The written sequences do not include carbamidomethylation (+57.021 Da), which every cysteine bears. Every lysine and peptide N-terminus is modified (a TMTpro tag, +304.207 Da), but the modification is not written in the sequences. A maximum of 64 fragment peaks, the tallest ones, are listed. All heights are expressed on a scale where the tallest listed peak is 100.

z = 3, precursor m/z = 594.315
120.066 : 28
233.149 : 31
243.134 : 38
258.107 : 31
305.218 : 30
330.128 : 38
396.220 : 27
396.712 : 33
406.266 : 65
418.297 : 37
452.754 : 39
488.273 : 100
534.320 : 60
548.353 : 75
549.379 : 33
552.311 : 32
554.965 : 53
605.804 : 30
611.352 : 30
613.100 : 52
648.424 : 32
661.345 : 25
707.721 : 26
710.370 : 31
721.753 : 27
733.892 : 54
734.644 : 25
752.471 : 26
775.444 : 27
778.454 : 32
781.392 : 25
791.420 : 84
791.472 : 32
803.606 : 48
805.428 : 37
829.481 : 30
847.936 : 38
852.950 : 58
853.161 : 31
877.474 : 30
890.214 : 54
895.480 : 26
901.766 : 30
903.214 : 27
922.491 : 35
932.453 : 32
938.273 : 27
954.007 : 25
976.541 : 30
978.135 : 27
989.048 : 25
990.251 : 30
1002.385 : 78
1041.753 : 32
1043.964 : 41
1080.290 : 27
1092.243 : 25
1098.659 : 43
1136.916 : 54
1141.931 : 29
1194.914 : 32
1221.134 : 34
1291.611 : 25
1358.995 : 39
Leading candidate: TQEQLALEMAELT
Conf.: 0.75
Close rivals: n/a
Measured neutral mass: 1779.923 Da
Identified fragments: b4 791.420; b1 406.266; b2 534.320; y2 233.149; y1 120.066

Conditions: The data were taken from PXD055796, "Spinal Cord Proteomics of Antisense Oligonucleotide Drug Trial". Sample: Homo sapiens. Experimental condition: run type: fraction series; material: spinal cord tissue; extract: high-pH reversed-phase peptide fraction; fraction: 49. The protein sample was treated with trypsin for digestion. The instrument in this experiment was Orbitrap Astral; ions were fragmented by HCD.